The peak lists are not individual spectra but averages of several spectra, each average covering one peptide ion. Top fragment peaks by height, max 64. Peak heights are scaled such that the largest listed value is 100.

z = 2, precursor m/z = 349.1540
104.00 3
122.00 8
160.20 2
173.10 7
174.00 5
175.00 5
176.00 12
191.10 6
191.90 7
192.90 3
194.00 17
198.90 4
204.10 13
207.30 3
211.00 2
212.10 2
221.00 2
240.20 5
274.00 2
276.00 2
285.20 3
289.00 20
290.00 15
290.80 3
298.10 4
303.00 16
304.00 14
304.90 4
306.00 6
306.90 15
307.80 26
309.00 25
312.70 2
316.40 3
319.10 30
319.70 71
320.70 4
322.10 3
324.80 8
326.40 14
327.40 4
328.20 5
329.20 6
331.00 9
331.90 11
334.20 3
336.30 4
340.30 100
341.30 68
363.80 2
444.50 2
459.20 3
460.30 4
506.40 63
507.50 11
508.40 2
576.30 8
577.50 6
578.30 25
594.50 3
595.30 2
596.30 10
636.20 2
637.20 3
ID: CSVTCGK
Confidence in the match: 90%
Modifications: none
Chemical formula: C26H48N8O10S2
Matched intensity: 20%
Source protein: Spondin-1 (SPON1, Q9W770)
Assignments:
b(2)-H2O 173.10
b(2) 191.10
y(2) 204.10
y(3) 306.90
prec-H2O 2+ 340.30
y(6)-H2O 576.30

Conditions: The sample derives from Gallus gallus. Frag. method: CID. Fragment masses are of low resolution, good to about 0.5 m/z.